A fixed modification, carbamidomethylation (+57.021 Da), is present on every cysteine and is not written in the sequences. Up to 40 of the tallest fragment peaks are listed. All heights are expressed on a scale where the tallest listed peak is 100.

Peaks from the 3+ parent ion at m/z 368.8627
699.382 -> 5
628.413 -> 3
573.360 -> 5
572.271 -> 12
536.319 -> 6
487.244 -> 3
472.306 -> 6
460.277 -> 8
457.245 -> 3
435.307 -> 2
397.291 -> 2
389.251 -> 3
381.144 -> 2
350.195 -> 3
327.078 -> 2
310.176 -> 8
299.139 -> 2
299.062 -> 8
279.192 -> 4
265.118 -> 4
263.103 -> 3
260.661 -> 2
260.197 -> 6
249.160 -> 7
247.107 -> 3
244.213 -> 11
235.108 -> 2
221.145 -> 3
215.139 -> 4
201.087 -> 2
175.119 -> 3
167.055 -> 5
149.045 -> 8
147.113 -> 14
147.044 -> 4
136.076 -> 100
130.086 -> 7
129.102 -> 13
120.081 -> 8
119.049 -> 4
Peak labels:
y1 +K	147.113
y3 +NK	389.251
y4 +F	536.319
y5 +Y	699.382
y5++	350.195
y1-H2O	129.102
y1-NH3	130.086
y7-H2O++	487.244
a2	215.139
Imm-F	120.081
Imm-Y	136.076
Best match: LEYYFNKK - 0.98
Modified residues: none; Error: +1.0 ppm; Bond coverage: 4 of 7; Residues whose order the peaks leave open: L1-Y3, N6-K7

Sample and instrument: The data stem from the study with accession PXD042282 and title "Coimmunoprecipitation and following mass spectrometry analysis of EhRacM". Derived from Entamoeba histolytica HM-1:IMSS. Experimental condition: strain: HM-1:IMSS; material: trophozoites; genotype: empty vector (pEhEx-HA mock); treatment: DSP crosslinking; medium: BIS medium; extract: anti-HA co-immunoprecipitation eluate. Peptides were produced with trypsin as the protease. Recorded on Orbitrap Fusion Lumos.